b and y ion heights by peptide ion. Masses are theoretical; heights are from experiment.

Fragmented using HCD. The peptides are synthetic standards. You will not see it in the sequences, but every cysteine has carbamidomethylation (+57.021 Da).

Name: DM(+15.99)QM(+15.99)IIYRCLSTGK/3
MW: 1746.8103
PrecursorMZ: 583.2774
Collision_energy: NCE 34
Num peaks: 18
147.113 100 y1
204.134 36 y2
263.070 31 b2
305.182 22 y3
391.128 10 b3
392.214 18 y4
411.219 10 y7++
492.750 31 y8++
538.164 6 b4
549.292 43 y9++
605.834 38 y10++
665.329 6 y6
679.352 29 y11++
743.381 24 y12++
821.430 5 y7
984.493 6 y8
1097.577 6 y9
1210.661 3 y10

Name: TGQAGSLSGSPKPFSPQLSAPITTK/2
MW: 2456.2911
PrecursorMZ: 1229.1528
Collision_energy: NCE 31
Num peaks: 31
147.113 7 y1
248.160 9 y2
287.135 11 b3
349.208 40 y3
358.172 7 b4
415.194 2 b5
462.292 2 y4
502.226 4 b6
559.345 100 y5
615.310 7 b7
630.382 18 y6
702.342 7 b8
717.414 18 y7
830.498 7 y8
846.395 11 b10
922.002 4 y18++
978.544 2 y19++
1050.570 7 y21++
1055.609 20 y10
1071.543 7 b12
1086.089 4 y22++
1142.642 9 y11
1315.664 4 b14
1386.763 24 y13
1402.696 4 b15
1611.911 16 y15
1698.943 4 y16
1740.891 2 b18
1755.964 4 y17
1842.996 4 y18
1898.961 9 b20

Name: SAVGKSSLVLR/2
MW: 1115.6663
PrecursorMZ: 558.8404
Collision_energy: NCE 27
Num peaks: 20
159.076 23 b2
175.119 17 y1
258.145 15 b3
288.203 6 y2
315.166 11 b4
387.271 6 y3
401.761 9 y7++
430.272 46 y8++
443.261 5 b5
479.806 100 y9++
500.355 5 y4
515.324 15 y10++
587.388 23 y5
617.325 2 b7
674.420 98 y6
730.409 2 b8
802.515 23 y7
859.536 90 y8
942.562 3 b10
958.604 16 y9

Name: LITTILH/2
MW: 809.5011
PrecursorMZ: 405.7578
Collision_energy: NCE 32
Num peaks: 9
156.077 100 y1
227.175 12 b2
269.161 54 y2
328.223 2 b3
382.245 10 y3
429.271 7 b4
483.293 8 y4
584.340 34 y5
697.424 4 y6

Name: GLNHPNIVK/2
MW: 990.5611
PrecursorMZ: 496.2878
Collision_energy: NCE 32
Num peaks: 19
147.113 76 y1
171.113 18 b2
246.181 26 y2
285.156 6 b3
317.159 3 b6++
354.214 14 y6++
359.265 5 y3
373.701 6 b7++
411.235 30 y7++
422.215 33 b4
467.777 5 y8++
473.308 8 y4
519.267 3 b5
570.361 100 y5
633.310 44 b6
707.420 23 y6
746.394 83 b7
821.463 24 y7
845.463 33 b8